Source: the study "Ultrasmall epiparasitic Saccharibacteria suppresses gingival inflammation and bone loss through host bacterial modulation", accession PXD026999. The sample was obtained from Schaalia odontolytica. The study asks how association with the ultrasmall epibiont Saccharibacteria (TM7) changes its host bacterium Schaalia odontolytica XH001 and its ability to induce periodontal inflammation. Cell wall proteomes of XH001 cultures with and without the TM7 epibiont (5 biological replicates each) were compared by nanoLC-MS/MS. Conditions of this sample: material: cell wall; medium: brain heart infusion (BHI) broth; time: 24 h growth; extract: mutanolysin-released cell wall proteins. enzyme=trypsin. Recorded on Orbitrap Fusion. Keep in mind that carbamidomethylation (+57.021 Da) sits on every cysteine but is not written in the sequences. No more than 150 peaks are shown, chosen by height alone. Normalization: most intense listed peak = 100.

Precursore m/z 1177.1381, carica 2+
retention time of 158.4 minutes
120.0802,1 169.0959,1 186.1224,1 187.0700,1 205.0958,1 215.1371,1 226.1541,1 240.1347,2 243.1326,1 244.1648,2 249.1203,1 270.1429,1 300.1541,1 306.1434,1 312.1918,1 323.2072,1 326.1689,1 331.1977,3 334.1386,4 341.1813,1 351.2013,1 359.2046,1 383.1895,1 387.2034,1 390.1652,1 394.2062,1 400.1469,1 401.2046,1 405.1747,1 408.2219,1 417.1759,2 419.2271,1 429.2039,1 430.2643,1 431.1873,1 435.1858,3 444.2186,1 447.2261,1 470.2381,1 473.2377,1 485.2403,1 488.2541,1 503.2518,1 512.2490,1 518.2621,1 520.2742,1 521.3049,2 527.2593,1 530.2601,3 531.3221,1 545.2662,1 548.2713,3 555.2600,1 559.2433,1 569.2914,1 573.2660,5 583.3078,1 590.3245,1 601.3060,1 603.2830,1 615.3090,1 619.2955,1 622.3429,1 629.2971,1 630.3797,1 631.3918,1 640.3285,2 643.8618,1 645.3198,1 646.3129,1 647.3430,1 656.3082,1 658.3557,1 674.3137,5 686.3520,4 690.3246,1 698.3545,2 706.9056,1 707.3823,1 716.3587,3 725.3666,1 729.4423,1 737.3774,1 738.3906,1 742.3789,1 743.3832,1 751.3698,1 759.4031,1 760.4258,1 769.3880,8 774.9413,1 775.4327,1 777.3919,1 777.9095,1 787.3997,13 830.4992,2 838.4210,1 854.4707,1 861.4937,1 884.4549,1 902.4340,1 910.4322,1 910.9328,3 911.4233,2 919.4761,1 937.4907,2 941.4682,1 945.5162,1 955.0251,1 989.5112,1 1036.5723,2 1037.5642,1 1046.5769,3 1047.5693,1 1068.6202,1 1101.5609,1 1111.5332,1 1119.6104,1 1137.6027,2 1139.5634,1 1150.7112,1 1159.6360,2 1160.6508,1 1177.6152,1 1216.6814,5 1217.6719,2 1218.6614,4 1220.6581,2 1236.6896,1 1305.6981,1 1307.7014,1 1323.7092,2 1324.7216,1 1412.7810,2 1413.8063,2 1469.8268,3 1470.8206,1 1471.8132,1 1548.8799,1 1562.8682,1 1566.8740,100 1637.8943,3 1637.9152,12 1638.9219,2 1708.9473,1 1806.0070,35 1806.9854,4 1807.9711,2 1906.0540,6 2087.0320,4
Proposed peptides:
#1 FGEITPAAPGPVGITDTVVTVSPK 0.99
Modifications: none
Chemical formula: C107H173N25O34
Precursor error: +1.7 ppm
Matched intensity: 69%
Bonds covered: 20 of 23
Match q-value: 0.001
Source protein: PTS mannose transporter subunit IIABC (APY09_06090, A0A0V8RSK9)
Position in protein: 665-688
Precursor neutral mass: 2352.262 Da
Order not fixed by the main ion series: F1-G2, P11-V12, P23-K24
Ions assigned:
* 120.0802 = imm F
* 169.0959 = int PA
* 187.0700 = int GE
* 205.0958 = b2
* 215.1371 = int IT
* 226.1541 = y2-H2O
* 240.1347 = int PAA
* 243.1326 = int EI
* 244.1648 = y2
* 270.1429 = int TPA
* 300.1541 = int GEI
* 306.1434 = a3
* 312.1918 = int ITP
* 331.1977 = y3
* 334.1386 = b3
* 341.1813 = int TPAA
* 351.2013 = int PGPV
* 394.2062 = int PAAPG
* 401.2046 = int GEIT
* 408.2219 = int PGPVG
* 419.2271 = a4
* 430.2643 = y4
* 447.2261 = b4
* 520.2742 = a5
* 521.3049 = int PGPVGI
* 530.2601 = b5-H2O
* 531.3221 = y5
* 548.2713 = b5
* 583.3078 = int PVGITD
* 630.3797 = y6
* 645.3198 = b6
* 698.3545 = b7-H2O
* 706.9056 = y14++
* 716.3587 = b7
* 729.4423 = y7
* 759.4031 = a8
* 769.3880 = b8-H2O
* 774.9413 = y16-H2O++
* 775.4327 = y16-NH3++
* 787.3997 = b8
* 830.4992 = y8
* 884.4549 = b9
* 941.4682 = b10
* 945.5162 = y9
* 1046.5769 = y10
* 1137.6027 = b12
* 1159.6360 = y11
* 1216.6814 = y12
* 1307.7014 = b14
* 1412.7810 = y14
* 1469.8268 = y15
* 1470.8206 = y15 13C
* 1471.8132 = y15 13C2
* 1548.8799 = y16-H2O
* 1566.8740 = y16
* 1637.9152 = y17
* 1638.9219 = y17 13C
* 1708.9473 = y18
* 1806.0070 = y19